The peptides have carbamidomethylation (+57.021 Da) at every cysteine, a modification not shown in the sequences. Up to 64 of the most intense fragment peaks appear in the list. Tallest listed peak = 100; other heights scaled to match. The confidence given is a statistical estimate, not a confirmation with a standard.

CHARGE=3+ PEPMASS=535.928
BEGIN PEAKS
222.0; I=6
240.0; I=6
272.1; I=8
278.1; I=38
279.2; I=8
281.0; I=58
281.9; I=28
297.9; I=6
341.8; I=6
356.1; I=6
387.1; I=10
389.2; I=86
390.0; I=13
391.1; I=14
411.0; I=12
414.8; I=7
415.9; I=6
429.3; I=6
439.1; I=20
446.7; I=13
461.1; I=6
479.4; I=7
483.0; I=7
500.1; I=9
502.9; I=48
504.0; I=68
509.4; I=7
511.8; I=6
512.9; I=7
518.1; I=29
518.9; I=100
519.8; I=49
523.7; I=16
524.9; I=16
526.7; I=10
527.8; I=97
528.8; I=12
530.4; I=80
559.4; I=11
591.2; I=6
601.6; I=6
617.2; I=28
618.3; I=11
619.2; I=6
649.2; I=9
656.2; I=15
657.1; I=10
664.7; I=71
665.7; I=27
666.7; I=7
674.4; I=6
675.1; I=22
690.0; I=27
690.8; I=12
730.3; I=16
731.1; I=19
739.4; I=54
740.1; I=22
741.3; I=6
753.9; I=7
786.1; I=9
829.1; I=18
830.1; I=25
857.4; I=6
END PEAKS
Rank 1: KEETPEDLKEEMK - confident
Elemental formula: C67H112N16O27S
Share of listed intensity explained: 24%
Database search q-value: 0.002
Peak assignments: 278.1 y2; 387.1 b3; 389.2 y6^2; 446.7 y7^2; 518.1 y4-18; 664.7 b11^2; 675.1 y11^2; 730.3 b12^2 or y12-18^2; 739.4 y12^2

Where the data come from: The digest was prepared with trypsin. Frag. method: CID. Expect fragment mass errors of up to 0.5 m/z.